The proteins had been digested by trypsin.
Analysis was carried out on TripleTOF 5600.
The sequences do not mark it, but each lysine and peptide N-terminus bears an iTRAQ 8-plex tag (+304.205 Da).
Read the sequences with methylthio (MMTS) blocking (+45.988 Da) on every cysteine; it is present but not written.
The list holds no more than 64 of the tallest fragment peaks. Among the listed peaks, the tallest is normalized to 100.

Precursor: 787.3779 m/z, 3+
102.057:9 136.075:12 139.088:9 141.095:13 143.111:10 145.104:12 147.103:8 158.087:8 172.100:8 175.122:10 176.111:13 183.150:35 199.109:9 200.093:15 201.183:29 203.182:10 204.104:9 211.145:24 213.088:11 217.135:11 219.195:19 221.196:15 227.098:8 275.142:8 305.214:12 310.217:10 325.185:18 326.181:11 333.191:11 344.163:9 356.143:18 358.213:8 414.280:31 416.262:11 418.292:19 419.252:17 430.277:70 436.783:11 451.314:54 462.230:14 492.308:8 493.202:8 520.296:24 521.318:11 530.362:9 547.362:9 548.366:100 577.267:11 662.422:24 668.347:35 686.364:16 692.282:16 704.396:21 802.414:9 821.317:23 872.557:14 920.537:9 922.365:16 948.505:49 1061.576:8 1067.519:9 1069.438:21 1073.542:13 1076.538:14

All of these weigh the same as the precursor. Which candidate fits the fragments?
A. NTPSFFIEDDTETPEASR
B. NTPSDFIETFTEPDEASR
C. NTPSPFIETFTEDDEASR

Option C, NTPSPFIETFTEDDEASR. Totals of matched b and y ions: 6 for A, 7 for B and 13 for C.

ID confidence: firm
Marked peaks: b(6) = 948.505; b(2) = 520.296; y(7) = 821.317; b(4) = 704.396; y(9) = 1069.438; b(1) = 419.252; b(4)-18 = 686.364; y(8) = 922.365; y(6) = 692.282; y(4) = 462.230; whole tag = 305.214; y(5) = 577.267; y(3) = 333.191; y(1) = 175.122; int PFI = 358.213; b(7) = 1061.576; a(2) = 492.308